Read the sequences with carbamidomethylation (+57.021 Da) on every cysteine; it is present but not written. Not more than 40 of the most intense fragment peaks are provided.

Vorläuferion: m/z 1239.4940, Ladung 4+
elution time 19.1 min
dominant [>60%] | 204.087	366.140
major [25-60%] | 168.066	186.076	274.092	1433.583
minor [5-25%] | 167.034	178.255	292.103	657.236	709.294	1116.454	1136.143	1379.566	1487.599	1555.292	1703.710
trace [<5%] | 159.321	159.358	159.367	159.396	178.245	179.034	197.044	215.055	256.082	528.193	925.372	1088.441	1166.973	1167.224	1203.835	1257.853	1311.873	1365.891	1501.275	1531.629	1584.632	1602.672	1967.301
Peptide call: unidentified

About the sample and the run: The sample under study is from Homo sapiens. The proteins had been digested by trypsin. The mass spectrometer used was Orbitrap Fusion Lumos, with HCD as the fragmentation method.